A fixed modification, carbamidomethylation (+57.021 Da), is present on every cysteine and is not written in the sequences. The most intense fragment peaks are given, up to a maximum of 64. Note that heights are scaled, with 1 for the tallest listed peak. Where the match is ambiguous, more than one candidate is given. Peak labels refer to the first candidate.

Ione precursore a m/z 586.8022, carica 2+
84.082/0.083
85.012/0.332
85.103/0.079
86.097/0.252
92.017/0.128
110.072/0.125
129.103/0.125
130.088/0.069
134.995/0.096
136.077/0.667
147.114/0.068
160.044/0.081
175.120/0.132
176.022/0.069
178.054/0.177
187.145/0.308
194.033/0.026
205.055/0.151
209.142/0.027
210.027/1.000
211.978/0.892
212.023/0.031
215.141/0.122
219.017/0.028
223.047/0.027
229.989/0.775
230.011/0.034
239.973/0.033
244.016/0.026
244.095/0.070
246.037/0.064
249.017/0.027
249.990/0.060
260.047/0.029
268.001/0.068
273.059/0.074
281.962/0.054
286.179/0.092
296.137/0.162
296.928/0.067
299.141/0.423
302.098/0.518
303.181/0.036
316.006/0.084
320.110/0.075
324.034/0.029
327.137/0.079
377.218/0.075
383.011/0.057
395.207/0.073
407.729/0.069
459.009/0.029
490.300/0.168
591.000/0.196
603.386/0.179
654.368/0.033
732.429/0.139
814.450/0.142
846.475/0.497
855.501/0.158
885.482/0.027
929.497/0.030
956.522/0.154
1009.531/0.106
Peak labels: 175.120 (y1), 377.218 (y3), 490.300 (y4), 603.386 (y5), 732.429 (y6), 846.475 (y7), 1009.531 (y8), 327.137 (b2), 299.141 (a2), 86.097 (L/I immonium), 136.077 (Y immonium)
Candidate sequences: {"YYNEIITTR": "very strong"}
PTMs: none | Molecular formula: C53H81N13O17 | Precursor mass error: +2.1 ppm | Share of listed intensity explained: 27% | Bond coverage: 7 of 8 | Measured neutral mass: 1171.590 Da | Residues the ladder does not order: none

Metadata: Peptides were generated by digestion with trypsin. Analysis was carried out on Q Exactive.